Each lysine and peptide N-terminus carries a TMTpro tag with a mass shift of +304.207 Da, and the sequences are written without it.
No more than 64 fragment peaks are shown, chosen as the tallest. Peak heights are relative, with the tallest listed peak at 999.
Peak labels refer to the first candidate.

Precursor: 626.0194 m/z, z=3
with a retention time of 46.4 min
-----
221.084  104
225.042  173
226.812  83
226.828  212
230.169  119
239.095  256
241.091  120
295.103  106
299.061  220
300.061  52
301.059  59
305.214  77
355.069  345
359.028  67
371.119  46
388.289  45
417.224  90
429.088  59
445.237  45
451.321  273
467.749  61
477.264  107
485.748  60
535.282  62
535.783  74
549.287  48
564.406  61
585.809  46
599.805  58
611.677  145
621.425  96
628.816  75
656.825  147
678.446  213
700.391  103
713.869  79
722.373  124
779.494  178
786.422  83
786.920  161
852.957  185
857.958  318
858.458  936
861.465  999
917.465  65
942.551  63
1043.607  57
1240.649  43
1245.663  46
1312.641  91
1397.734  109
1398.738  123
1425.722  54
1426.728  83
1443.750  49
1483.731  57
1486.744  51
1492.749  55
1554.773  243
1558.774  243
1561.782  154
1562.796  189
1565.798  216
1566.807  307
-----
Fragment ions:
451.321: y1
564.406: y2
621.425: y3
678.446: y4
779.494: y5
942.551: y6
1043.607: y7
700.391: y10 2+
477.264: b2
417.224: b5 2+
467.749: b6 2+
549.287: b7 2+
599.805: b8 2+
1312.641: b10
656.825: b10 2+
1425.722: b11
917.465: b6-NH3
1397.734: a11
305.214: intact tag
1398.738: a11 iso1
1426.728: b11 iso1
Best hit: GDRAETYTGGLK - firm, 99%
Modifications: only the fixed ones | Explained intensity: 23% | Bond coverage: 8 of 11 | Measured neutral mass: 1875.036 Da | Residues the ladder does not order: G1-D2, R3-E5

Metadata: Digest: trypsin. MS used: Orbitrap Fusion Lumos.